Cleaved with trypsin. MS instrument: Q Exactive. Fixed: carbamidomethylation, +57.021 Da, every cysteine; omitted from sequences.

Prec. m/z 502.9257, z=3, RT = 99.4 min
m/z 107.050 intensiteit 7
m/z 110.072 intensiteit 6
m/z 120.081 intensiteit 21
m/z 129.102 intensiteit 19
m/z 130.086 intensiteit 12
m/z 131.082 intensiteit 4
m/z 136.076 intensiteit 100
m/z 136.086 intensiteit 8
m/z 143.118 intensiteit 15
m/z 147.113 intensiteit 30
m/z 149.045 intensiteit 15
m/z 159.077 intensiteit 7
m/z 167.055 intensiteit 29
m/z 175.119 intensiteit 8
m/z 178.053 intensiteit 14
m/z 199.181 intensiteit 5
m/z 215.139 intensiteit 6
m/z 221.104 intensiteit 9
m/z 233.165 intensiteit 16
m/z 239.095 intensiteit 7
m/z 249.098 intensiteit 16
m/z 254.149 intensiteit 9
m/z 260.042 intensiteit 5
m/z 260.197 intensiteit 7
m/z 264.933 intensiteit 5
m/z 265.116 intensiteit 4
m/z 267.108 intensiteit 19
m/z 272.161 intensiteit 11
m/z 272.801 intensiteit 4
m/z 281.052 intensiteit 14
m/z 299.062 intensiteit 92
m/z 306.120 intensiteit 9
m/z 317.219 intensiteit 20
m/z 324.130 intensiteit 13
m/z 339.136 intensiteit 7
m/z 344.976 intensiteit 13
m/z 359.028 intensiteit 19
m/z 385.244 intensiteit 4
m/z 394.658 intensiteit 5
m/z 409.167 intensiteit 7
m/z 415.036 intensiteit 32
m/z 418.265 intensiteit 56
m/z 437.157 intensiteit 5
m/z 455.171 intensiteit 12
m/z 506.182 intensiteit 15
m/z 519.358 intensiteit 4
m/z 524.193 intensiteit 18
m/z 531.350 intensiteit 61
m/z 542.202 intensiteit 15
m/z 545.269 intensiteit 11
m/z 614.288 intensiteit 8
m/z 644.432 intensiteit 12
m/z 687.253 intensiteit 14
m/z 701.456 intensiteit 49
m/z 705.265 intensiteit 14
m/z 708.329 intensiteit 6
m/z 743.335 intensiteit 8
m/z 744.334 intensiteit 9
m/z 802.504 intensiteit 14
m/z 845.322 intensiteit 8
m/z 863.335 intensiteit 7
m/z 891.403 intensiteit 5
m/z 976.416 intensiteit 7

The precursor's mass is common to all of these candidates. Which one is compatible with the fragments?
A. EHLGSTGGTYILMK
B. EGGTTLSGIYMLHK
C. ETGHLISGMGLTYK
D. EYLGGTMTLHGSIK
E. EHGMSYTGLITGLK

E - EHGMSYTGLITGLK.

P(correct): 99%
Fragment assignments: {"y1": 147.113, "y2": 260.197, "y3": 317.219, "y4": 418.265, "y5": 531.350, "y6": 644.432, "y7": 701.456, "y8": 802.504, "b2": 267.108, "b3": 324.130, "b4": 455.171, "b5": 542.202, "b6": 705.265, "b8": 863.335, "b9": 976.416, "y1-H2O": 129.102, "y1-NH3": 130.086, "b2-H2O": 249.098, "b3-H2O": 306.120, "b4-H2O": 437.157, "b5-H2O": 524.193, "b6-H2O": 687.253, "b7-H2O++": 394.658, "b8-H2O": 845.322, "int TG-CO": 131.082, "int TG": 159.077, "int IT": 215.139, "int TGL-H2O": 254.149, "int YT": 265.116, "int TGL": 272.161, "int TGLI": 385.244, "imm H": 110.072, "imm Y": 136.076}